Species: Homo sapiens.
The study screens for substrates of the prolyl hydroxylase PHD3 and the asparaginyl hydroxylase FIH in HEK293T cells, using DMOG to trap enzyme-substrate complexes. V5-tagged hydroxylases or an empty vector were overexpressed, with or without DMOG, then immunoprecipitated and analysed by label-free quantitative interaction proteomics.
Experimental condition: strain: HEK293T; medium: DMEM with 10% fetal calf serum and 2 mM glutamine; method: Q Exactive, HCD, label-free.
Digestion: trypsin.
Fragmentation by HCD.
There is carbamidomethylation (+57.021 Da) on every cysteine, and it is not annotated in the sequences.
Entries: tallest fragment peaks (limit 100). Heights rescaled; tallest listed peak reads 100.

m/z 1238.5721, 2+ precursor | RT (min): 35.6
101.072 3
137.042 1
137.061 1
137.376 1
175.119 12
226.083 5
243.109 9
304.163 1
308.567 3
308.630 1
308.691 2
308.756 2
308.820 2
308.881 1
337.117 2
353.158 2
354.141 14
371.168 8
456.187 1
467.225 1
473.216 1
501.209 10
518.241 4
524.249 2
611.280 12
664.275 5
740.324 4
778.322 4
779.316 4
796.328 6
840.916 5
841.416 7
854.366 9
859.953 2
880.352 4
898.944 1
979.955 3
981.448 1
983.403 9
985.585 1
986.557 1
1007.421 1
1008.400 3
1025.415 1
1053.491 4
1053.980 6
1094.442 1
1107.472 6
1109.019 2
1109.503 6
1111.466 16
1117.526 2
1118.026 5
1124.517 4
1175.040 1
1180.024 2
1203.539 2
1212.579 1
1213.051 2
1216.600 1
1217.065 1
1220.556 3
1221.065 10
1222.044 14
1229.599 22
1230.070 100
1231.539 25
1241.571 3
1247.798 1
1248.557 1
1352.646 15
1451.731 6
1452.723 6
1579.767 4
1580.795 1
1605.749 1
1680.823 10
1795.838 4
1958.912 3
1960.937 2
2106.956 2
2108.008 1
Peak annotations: 175.12 [y1], 304.16 [y2], 467.23 [y3], 524.25 [y4], 611.28 [y5], 740.32 [y6], 854.37 [y7], 983.40 [y8], 1111.47 [y9], 1352.65 [y11], 1451.73 [y12], 1579.77 [y13], 1680.82 [y14], 840.92 [y14++], 1795.84 [y15], 1958.91 [y16], 979.96 [y16++], 1053.49 [y17++], 1117.53 [y18++], 243.11 [b2], 371.17 [b3], 518.24 [b4], 796.33 [b6], 1124.52 [b9], 1094.44 [y9-NH3], 1109.02 [y18-NH3++], 226.08 [b2-NH3], 353.16 [b3-H2O], 354.14 [b3-NH3], 501.21 [b4-NH3], 664.28 [b5-NH3], 778.32 [b6-H2O], 880.35 [b7-NH3], 1007.42 [b8-H2O], 1008.40 [b8-NH3], 1107.47 [b9-NH3], 1220.56 [b10-NH3], 1605.75 [b13-NH3], 101.07 [a1], 1230.07 [precursor-NH3++], 841.42 [y14++ iso1], 1452.72 [y12 iso1]
Shortlist:
* QNQFYDTQVIKQENESGYER, probability 0.99
Modified residues: none | Chemical formula: C106H158N30O39 | Precursor mass error: -0.2 ppm | Bond coverage: 17 of 19 | Precursor neutral mass: 2475.130 Da | Order not fixed by the main ion series: Q1-N2, I10-K11